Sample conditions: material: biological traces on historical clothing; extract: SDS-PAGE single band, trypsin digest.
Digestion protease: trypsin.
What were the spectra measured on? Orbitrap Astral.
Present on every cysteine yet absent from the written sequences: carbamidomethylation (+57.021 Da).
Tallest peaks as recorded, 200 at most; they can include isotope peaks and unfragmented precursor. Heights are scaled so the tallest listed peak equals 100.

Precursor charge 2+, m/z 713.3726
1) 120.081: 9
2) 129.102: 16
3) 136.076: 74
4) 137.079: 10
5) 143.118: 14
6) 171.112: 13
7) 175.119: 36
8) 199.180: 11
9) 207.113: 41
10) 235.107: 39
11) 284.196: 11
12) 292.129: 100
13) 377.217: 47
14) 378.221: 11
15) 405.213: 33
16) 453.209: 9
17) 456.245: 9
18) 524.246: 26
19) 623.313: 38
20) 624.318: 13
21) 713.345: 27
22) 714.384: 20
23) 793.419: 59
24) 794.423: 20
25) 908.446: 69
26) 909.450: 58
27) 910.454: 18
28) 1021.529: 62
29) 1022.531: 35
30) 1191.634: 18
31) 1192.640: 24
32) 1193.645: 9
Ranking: {"YAGLIDGLVAYDR": "99%"}
PTMs: none | Observed mass: 1424.731 Da
Assignments:
| m/z | ion |
|---|---|
| 175.119 | y1 |
| 453.209 | y3 |
| 524.246 | y4 |
| 623.313 | y5 |
| 793.419 | y7 |
| 908.446 | y8 |
| 1021.529 | y9 |
| 1191.634 | y11 |
| 235.107 | b2 |
| 292.129 | b3 |
| 405.213 | b4 |
| 207.113 | a2 |
| 377.217 | a4 |
| 143.118 | internal GL-CO |
| 171.112 | internal GL |
| 284.196 | internal GLI |
| 136.076 | immonium Y |
| 137.079 | immonium Y isotope |
| 378.221 | a4 isotope |
| 624.318 | y5 isotope |
| 794.423 | y7 isotope |
| 909.450 | y8 isotope |
| 910.454 | y8 2nd isotope |
| 1022.531 | y9 isotope |
| 1192.640 | y11 isotope |
| 1193.645 | y11 2nd isotope |